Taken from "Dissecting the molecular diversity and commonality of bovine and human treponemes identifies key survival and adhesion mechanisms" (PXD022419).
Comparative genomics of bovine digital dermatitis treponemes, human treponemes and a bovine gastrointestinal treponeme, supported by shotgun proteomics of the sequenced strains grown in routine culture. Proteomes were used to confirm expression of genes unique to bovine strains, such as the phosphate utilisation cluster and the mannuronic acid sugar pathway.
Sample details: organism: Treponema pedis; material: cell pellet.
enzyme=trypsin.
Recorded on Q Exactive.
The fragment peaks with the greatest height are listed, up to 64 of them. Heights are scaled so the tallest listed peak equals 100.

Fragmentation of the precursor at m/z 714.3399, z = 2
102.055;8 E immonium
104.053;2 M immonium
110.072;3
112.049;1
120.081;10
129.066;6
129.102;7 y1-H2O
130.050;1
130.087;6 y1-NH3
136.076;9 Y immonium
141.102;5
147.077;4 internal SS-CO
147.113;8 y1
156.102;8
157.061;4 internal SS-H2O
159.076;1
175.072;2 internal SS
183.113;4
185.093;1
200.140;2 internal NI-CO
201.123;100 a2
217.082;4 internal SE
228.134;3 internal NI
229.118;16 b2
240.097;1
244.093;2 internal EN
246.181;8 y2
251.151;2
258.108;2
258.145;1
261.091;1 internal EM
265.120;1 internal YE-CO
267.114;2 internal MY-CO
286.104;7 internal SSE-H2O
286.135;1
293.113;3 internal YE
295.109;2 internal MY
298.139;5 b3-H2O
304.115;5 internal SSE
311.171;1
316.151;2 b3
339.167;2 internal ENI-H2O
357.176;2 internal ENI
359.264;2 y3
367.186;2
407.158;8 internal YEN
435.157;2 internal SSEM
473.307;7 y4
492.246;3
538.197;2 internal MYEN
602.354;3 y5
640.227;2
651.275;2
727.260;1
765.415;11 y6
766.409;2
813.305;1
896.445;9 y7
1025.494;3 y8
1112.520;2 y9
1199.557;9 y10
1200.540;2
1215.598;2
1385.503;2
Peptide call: DISSEMYENIVK (99%)
PTMs: none
Chemical formula: C61H98N14O23S
Calculated monoisotopic mass: 1426.6650 Da
Mass error: +0.2 ppm
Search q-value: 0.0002
From protein: Sigma factor regulatory protein (TPE_1494, S6A8K5)
Residues: 145-156
Precursor neutral mass: 1426.665 Da
Residues whose order the peaks leave open: D1-I2